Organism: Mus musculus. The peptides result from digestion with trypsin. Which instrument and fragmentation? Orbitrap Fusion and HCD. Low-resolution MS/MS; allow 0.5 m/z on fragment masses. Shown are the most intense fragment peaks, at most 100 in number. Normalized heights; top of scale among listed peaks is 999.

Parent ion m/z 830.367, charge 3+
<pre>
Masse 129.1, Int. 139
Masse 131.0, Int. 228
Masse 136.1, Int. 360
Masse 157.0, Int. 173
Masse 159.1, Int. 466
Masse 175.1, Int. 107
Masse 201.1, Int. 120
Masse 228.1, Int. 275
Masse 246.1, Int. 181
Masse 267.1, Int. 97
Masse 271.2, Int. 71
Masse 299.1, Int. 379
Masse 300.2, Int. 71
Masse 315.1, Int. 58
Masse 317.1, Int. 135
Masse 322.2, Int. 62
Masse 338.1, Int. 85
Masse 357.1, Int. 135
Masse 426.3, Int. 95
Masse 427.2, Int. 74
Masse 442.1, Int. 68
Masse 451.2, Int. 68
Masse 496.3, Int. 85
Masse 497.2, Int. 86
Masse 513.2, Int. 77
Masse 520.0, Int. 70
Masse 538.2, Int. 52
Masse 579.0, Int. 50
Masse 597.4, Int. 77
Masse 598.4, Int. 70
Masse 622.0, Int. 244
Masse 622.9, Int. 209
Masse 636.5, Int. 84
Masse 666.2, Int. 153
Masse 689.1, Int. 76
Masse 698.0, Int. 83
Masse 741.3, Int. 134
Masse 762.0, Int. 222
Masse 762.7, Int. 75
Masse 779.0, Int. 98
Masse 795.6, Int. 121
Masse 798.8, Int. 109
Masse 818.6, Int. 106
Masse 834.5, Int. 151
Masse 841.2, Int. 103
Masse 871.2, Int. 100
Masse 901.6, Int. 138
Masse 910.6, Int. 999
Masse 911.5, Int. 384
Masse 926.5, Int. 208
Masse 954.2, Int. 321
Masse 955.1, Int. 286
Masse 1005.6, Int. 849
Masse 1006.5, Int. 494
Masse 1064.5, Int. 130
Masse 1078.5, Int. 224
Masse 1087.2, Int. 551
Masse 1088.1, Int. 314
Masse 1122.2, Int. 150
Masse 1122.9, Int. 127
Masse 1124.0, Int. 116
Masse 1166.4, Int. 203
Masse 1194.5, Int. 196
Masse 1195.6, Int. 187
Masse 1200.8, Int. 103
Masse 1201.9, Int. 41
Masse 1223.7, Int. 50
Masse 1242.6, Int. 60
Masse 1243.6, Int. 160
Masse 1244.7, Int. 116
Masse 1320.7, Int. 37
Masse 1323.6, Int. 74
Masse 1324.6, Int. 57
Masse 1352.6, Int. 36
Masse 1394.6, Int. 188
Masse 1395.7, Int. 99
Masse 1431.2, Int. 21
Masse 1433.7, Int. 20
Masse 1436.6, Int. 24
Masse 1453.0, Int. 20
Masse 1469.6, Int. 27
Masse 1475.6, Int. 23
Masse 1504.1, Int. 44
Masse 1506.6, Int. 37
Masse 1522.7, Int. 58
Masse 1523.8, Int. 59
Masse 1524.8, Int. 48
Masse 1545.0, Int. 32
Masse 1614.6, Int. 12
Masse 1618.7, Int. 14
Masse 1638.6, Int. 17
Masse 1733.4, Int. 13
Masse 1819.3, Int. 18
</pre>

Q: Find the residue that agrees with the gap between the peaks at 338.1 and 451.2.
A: The gap comes to 113.1. The residue that fits is leucine or isoleucine (L/I), residue mass 113.1.

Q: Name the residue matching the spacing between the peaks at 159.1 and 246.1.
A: They sit 87.0 apart, and that matches serine (S) (residue mass 87.0).

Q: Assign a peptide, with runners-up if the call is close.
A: SASAYCSPSLQAEMHMEQSLYR (99%)

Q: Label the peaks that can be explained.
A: 131.0 -> a2 | 136.1 -> imm Y | 157.0 -> y1-H2O | 159.1 -> b2 | 175.1 -> y1 | 228.1 -> b3-H2O | 246.1 -> b3 | 299.1 -> b4-H2O | 317.1 -> b4 | 338.1 -> y2 | 451.2 -> y3 | 538.2 -> y4 | 636.5 -> y16+++ | 666.2 -> y5 | 698.0 -> y11++ | 762.0 -> y12++ | 818.6 -> y13++ | 901.6 -> y15-H2O++ | 910.6 -> y15++ | 926.5 -> y7 | 954.2 -> y16++ | 1005.6 -> y17++ | 1087.2 -> y18++ | 1122.9 -> y19++ | 1166.4 -> b12 or y20++ | 1194.5 -> y9 | 1323.6 -> y10 | 1324.6 -> y10 isotope | 1394.6 -> y11 | 1395.7 -> y11 isotope | 1522.7 -> y12 | 1523.8 -> y12 isotope

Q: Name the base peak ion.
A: mz=910.6; ion=y15++; description=the last 15 residues (PSLQAEMHMEQSLYR), charge 2+

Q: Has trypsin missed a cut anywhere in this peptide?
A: The peptide contains none.

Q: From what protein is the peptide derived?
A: Sickle tail protein (Skt, A2AQ25), residues 431 to 452; the same sequence is also encoded elsewhere (other genes: 1).